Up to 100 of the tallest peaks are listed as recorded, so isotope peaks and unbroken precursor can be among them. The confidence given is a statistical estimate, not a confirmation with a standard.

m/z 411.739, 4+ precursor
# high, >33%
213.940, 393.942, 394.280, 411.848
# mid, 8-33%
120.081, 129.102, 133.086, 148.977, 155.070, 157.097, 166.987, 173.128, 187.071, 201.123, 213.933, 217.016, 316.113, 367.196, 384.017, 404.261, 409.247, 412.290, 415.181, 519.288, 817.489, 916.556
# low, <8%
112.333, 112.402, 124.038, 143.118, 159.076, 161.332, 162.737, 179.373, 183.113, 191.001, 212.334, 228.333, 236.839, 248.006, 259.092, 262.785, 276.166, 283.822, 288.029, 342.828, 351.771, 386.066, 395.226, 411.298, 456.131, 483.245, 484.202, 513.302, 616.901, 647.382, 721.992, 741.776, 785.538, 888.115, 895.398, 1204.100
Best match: VGEEISIVGIKDTRK (0.99)
Chemical formula: C71H126N20O24; Share of listed intensity explained: 23%; Cleavages seen: 7 of 14; Source protein: Elongation factor Tu (tuf, P74227); Position in protein: 239-253; Precursor neutral mass: 1642.927 Da; Order taken from the database: V1-G2, I5-I7, G9-I10, T13-K15
Fragment ions:
404.261: y3
916.556: y8
415.181: b4
129.102: a2
817.489: y7
316.113: internal-GEE
157.097: b2
409.247: y7^2+
519.288: y4
647.382: y5

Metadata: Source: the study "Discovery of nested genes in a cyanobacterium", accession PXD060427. The sample material stems from Synechocystis sp. PCC 6803. Recorded for this sample: strain: PCC 6803 wild type; material: cells; genotype: wild type carrying rhamnose-inducible FLAG-tagged protein plasmid; medium: CD medium, high-density cultivation; time: 24 h after rhamnose induction; extract: anti-FLAG co-immunoprecipitation eluate. Peptides were produced with trypsin as the protease. The measurements were made on Q Exactive HF. The software merged each recognised isotope cluster into one peak at charge 1.